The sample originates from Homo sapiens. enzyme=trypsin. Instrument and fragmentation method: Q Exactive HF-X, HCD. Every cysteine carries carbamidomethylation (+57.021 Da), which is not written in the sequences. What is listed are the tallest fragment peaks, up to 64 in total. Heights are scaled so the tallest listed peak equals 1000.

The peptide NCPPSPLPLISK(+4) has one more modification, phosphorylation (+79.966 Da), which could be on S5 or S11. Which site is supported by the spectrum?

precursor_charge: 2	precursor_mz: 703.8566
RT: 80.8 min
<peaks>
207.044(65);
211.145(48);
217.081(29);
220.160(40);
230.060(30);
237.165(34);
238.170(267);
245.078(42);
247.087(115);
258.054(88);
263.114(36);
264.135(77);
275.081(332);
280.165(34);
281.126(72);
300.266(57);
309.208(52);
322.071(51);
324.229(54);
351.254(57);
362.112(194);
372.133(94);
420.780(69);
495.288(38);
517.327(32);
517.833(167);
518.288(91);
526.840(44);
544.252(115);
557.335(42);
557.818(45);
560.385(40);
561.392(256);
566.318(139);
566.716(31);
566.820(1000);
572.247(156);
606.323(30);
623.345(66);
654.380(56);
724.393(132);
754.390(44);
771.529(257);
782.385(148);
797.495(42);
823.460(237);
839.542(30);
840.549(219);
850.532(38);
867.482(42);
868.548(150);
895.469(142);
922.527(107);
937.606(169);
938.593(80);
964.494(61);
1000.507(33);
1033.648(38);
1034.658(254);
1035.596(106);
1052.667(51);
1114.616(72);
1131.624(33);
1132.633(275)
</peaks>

Take y2 at 238.170, y5 at 561.392 and y7 at 771.529: this evidence fits S5 and not S11. Result: site S5, NCPPS(ph)PLPLISK(+4).

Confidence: very strong
Peaks accounted for: 238.170 (y2), 351.254 (y3), 561.392 (y5), 771.529 (y7), 518.288 (y9 2+), 1132.633 (y10), 566.820 (y10 2+), 275.081 (b2), 372.133 (b3), 220.160 (y2-H2O), 840.549 (y8-H3PO4), 420.780 (y8-H3PO4 2+), 937.606 (y9-H3PO4), 1034.658 (y10-H3PO4), 1114.616 (y10-H2O), 517.833 (y10-H3PO4 2+), 557.818 (y10-H2O 2+), 258.054 (b2-NH3), 247.087 (a2), 211.145 (int PL), 324.229 (int LPL), 362.112 (int PPS(ph)), 572.247 (int PPS(ph)PL)